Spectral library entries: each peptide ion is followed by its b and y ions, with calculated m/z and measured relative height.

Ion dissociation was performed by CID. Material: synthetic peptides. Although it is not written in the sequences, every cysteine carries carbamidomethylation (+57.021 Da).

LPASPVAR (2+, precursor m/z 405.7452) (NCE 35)
(175.119,2%) = y1;
(211.144,7%) = b2;
(221.642,3%) = y4(2+);
(282.181,3%) = b3;
(349.203,100%) = y7(2+);
(369.213,5%) = b4;
(442.277,13%) = y4;
(529.309,11%) = y5;
(565.334,2%) = b6;
(600.346,26%) = y6;
(697.399,6%) = y7

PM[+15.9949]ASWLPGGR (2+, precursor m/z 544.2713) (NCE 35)
(175.119,4%) = y1;
(245.095,32%) = b2;
(289.162,6%) = y3;
(316.133,26%) = b3;
(343.193,5%) = y6(2+);
(386.215,100%) = y4;
(386.709,18%) = y7(2+);
(403.165,20%) = b4;
(422.227,2%) = y8(2+);
(495.745,8%) = y9(2+);
(499.299,45%) = y5;
(589.244,7%) = b5;
(685.378,32%) = y6;
(702.328,31%) = b6;
(772.410,36%) = y7;
(799.381,7%) = b7;
(843.447,98%) = y8;
(856.402,2%) = b8;
(913.424,5%) = b9;
(990.483,8%) = y9

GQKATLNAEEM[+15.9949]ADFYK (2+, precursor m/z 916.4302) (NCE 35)
(310.176,9%) = y2;
(314.182,2%) = b3;
(385.219,18%) = b4;
(457.245,42%) = y3;
(486.267,9%) = b5;
(572.271,13%) = y4;
(599.351,33%) = b6;
(643.309,16%) = y5;
(673.800,2%) = y11(2+);
(713.394,18%) = b7;
(761.846,9%) = b14(2+);
(784.431,18%) = b8;
(790.344,24%) = y6;
(823.890,96%) = y14(2+);
(843.377,7%) = b15(2+);
(887.919,7%) = y15(2+);
(919.387,2%) = y7;
(1042.516,16%) = b10;
(1048.429,42%) = y8;
(1119.466,56%) = y9;
(1189.552,7%) = b11;
(1233.509,100%) = y10;
(1260.589,13%) = b12;
(1346.593,47%) = y11;
(1375.616,51%) = b13;
(1447.641,69%) = y12;
(1518.678,64%) = y13;
(1522.684,20%) = b14;
(1646.773,4%) = y14;
(1685.748,13%) = b15

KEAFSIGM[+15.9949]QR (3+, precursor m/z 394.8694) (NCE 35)
(175.119,2%) = y1;
(225.610,3%) = y3(2+);
(254.121,42%) = y4(2+);
(282.145,5%) = b5(2+);
(303.178,9%) = y2;
(310.663,24%) = y5(2+);
(338.687,11%) = b6(2+);
(354.179,7%) = y6(2+);
(367.198,8%) = b7(2+);
(427.713,1%) = y7(2+);
(440.715,6%) = b8(2+);
(450.213,12%) = y3;
(476.250,6%) = b4;
(504.745,2%) = b9(2+);
(507.234,100%) = y4;
(563.282,42%) = b5;
(620.318,4%) = y5;
(676.366,16%) = b6;
(733.388,1%) = b7

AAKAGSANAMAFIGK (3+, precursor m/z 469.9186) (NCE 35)
(143.081,2%) = b2;
(147.113,1%) = y1;
(200.121,4%) = b5(2+);
(204.134,10%) = y2;
(268.166,2%) = y5(2+);
(271.176,4%) = b3;
(279.156,3%) = b7(2+);
(317.218,9%) = y3;
(333.686,21%) = y6(2+);
(336.177,19%) = b8(2+);
(342.214,4%) = b4;
(369.204,12%) = y7(2+);
(371.696,40%) = b9(2+);
(399.235,20%) = b5;
(426.226,20%) = y8(2+);
(437.216,29%) = b10(2+);
(461.744,8%) = y9(2+);
(464.287,45%) = y4;
(486.267,3%) = b6;
(533.771,3%) = y11(2+);
(535.324,100%) = y5;
(546.269,3%) = b12(2+);
(557.304,16%) = b7;
(569.290,3%) = y12(2+);
(602.811,12%) = b13(2+);
(631.322,3%) = b14(2+);
(633.337,24%) = y13(2+);
(666.364,63%) = y6;
(668.856,6%) = y14(2+);
(671.347,14%) = b8;
(737.401,18%) = y7;
(742.384,17%) = b9;
(851.444,3%) = y8;
(873.425,2%) = b10

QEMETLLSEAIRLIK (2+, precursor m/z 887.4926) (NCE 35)
(373.281,12%) = y3;
(389.149,9%) = b3;
(518.192,9%) = b4;
(529.382,32%) = y4;
(578.377,3%) = y10(2+);
(619.239,6%) = b5;
(628.900,12%) = y11(2+);
(642.466,21%) = y5;
(693.422,41%) = y12(2+);
(701.356,68%) = b12(2+);
(713.503,50%) = y6;
(732.323,9%) = b6;
(757.898,38%) = b13(2+);
(758.942,65%) = y13(2+);
(814.440,32%) = b14(2+);
(823.463,21%) = y14(2+);
(842.546,44%) = y7;
(845.407,24%) = b7;
(929.578,100%) = y8;
(932.439,3%) = b8;
(1042.662,62%) = y9;
(1061.482,3%) = b9;
(1132.519,6%) = b10;
(1155.746,24%) = y10;
(1245.603,6%) = b11;
(1256.794,32%) = y11;
(1385.836,21%) = y12;
(1401.704,9%) = b12;
(1514.788,15%) = b13;
(1516.877,9%) = y13;
(1627.872,18%) = b14;
(1645.919,6%) = y14

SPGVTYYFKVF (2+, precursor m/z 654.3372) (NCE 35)
(242.114,14%) = b3;
(265.155,16%) = y2;
(341.182,28%) = b4;
(352.194,1%) = y5(2+);
(393.250,16%) = y3;
(433.726,3%) = y6(2+);
(442.230,11%) = b5;
(484.250,5%) = y7(2+);
(522.263,16%) = b9(2+);
(533.784,3%) = y8(2+);
(540.318,23%) = y4;
(562.295,53%) = y9(2+);
(571.798,91%) = b10(2+);
(605.293,26%) = b6;
(610.821,26%) = y10(2+);
(703.381,34%) = y5;
(768.356,15%) = b7;
(866.445,32%) = y6;
(915.425,40%) = b8;
(967.492,100%) = y7;
(1043.520,60%) = b9;
(1066.561,5%) = y8;
(1123.582,12%) = y9;
(1142.588,34%) = b10

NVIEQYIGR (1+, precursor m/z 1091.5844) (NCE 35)
(327.203,5%) = b3;
(345.224,2%) = y3;
(456.245,6%) = b4;
(508.288,10%) = y4;
(584.304,9%) = b5;
(636.346,100%) = y5;
(747.367,38%) = b6;
(765.389,8%) = y6;
(860.451,14%) = b7;
(878.473,9%) = y7;
(917.473,2%) = b8;
(977.541,9%) = y8

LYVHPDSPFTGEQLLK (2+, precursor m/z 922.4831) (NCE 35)
(468.263,2%) = y8(2+);
(501.340,2%) = y4;
(513.282,23%) = b4;
(666.346,5%) = y12(2+);
(672.317,2%) = b12(2+);
(687.404,3%) = y6;
(725.362,24%) = b6;
(734.875,30%) = y13(2+);
(736.346,6%) = b13(2+);
(784.409,7%) = y14(2+);
(788.451,3%) = y7;
(792.888,7%) = b14(2+);
(812.394,5%) = b7;
(849.430,3%) = b15(2+);
(865.941,3%) = y15(2+);
(1032.572,11%) = y9;
(1056.515,3%) = b9;
(1119.604,23%) = y10;
(1157.563,2%) = b10;
(1234.631,7%) = y11;
(1331.684,100%) = y12;
(1343.627,5%) = b12;
(1468.743,4%) = y13;
(1471.685,3%) = b13;
(1584.769,4%) = b14;
(1697.853,3%) = b15